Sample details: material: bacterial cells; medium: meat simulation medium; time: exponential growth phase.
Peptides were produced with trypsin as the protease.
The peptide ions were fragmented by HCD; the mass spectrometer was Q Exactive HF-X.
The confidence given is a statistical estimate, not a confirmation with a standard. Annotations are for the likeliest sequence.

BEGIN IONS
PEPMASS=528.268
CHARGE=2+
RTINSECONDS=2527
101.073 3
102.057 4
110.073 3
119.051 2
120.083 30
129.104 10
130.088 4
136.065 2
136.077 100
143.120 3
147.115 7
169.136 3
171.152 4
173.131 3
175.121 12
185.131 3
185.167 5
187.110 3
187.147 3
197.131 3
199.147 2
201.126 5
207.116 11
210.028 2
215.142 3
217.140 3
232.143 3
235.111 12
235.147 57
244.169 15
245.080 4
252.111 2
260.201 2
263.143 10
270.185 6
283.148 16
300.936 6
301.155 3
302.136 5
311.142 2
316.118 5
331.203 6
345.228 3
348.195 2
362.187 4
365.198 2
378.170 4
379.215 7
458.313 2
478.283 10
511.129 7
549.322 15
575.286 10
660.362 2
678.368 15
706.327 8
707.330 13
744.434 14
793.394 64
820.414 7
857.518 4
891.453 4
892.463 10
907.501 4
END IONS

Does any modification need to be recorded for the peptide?
Nope.

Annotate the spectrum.
175.121 y1 +R, 232.143 y2 +G, 379.215 y3 +F, 478.283 y4 +V, 549.322 y5 +A, 678.368 y6 +E, 793.394 y7 +D, 892.463 y8 +V, 263.143 b2 +YV, 378.170 b3 +D, 362.187 y3-NH3, 235.147 a2, 245.080 int. DE, 316.118 int. DEA, 102.057 immonium E, 120.083 immonium F, 136.077 immonium Y

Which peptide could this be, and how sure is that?
YVDEAVFGR
Confidence: 0.99

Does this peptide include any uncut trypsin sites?
No, none.

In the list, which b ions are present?
b2 and b3.